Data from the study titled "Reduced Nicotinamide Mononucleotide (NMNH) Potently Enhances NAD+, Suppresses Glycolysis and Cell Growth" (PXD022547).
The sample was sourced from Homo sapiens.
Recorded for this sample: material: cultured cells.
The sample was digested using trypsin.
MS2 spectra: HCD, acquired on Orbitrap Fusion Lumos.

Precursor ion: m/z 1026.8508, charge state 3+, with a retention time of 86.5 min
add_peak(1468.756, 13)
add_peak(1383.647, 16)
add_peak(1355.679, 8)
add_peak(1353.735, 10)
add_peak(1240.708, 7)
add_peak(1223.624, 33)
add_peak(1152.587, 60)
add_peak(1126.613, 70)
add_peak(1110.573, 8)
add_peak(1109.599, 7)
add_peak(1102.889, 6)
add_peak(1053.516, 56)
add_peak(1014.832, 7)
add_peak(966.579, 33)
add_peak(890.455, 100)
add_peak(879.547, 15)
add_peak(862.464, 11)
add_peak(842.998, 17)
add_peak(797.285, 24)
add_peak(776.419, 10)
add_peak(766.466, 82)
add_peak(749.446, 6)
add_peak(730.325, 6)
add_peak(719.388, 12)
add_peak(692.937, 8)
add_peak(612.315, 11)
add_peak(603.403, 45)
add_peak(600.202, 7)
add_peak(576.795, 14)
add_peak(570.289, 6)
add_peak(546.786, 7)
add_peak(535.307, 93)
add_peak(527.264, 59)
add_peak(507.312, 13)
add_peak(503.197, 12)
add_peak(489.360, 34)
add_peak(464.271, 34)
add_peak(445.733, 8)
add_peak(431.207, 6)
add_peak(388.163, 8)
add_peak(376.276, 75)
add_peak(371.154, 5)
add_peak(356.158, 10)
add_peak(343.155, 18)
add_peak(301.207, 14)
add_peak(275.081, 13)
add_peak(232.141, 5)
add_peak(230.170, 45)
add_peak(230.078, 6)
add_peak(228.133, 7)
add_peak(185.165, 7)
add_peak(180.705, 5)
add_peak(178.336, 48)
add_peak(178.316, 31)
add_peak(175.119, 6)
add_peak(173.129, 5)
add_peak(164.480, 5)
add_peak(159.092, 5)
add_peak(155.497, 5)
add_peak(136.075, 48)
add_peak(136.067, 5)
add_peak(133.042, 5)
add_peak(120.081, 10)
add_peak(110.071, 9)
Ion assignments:
m/z 376.276: y1 +K[+229.1629]
m/z 489.360: y2 +L
m/z 603.403: y3 +N
m/z 766.466: y4 +Y
m/z 879.547: y5 +I
m/z 966.579: y6 +S
m/z 1126.613: y7 +C[+57.0215]
m/z 1353.735: y9 +NI
m/z 1468.756: y10 +D
m/z 301.207: b1 +[+229.1629]-A
m/z 464.271: b2 +Y
m/z 535.307: b3 +A
m/z 719.388: b5 +PS
m/z 776.419: b6 +G
m/z 890.455: b7 +N
m/z 1053.516: b8 +Y
m/z 1152.587: b9 +V
m/z 1223.624: b10 +A
m/z 1383.647: b11 +C[+57.0215]
m/z 749.446: y4-17
m/z 507.312: a3
m/z 862.464: a7
m/z 228.133: internal NI
m/z 230.078: internal DN
m/z 275.081: internal C[+57.0215]GG
m/z 356.158: internal PSGN
m/z 388.163: internal NIC[+57.0215]
m/z 133.042: Imm-C(cam)
m/z 136.075: Imm-Y
m/z 230.170: whole tag
What it could be:
#1 [+229.1629]-AYAPSGNYVAC[+57.0215]GGLDNIC[+57.0215]SIYNLK[+229.1629]: 0.99
PTMs: a TMT 6/10/11-plex tag on the N-terminus, carbamidomethylation on C11, carbamidomethylation on C18 and a TMT 6/10/11-plex tag on K24 | Formula: C130[13C]8H214N32[15N]2O41S2 | Intensity explained: 71% | Backbone bonds with an ion: 19 of 23 | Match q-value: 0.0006 | Observed mass: 3077.531 Da | Termini: one end was not made by the enzyme | Stretches of unproven order: P4-S5, G12-L14, N16-I17